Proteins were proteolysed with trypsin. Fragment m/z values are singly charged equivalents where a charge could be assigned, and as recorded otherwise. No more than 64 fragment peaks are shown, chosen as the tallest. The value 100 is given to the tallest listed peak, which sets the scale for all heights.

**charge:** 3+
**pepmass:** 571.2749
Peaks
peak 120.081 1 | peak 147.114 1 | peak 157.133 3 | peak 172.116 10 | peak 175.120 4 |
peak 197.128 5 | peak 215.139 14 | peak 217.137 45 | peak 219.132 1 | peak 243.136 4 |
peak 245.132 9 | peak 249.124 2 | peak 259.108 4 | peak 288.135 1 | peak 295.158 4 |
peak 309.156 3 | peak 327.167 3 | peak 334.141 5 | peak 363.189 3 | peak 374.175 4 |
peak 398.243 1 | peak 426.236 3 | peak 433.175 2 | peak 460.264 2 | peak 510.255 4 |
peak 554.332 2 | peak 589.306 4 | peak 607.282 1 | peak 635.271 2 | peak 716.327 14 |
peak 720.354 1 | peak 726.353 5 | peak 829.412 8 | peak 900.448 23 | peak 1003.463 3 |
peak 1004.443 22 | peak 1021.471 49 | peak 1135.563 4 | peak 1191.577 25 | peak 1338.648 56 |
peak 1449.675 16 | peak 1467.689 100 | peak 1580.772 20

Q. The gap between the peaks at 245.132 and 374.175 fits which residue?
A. For a gap of 129.043, the match is glutamate (E), with residue mass 129.043.

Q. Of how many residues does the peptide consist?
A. 14 residues long.

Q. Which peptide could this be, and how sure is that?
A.
1. MIEFGLPGYDERER: 99%

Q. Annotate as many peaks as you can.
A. 1467.69 is y12+ | 1338.65 is y11+ | 1021.47 is y8+ | 217.14 is a2+ | 1191.58 is y10+ | 1004.44 is y8-NH3+ | 1580.77 is y13+ | 1449.68 is y12-H2O+ | 215.14 is internal IE-CO | 245.13 is b2+ | 334.14 is internal EFG | 589.31 is y4+ | 295.16 is y4++ | 374.18 is b3+ | 243.14 is internal IE | 175.12 is y1+ | 1003.46 is y8-H2O+ | 433.18 is internal PGYD | 460.26 is y3+ | 120.08 is imm(F)

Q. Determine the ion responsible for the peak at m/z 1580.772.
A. The signal at m/z 1580.772 corresponds to y13+, namely the last 13 residues (IEFGLPGYDERER), charge 1+.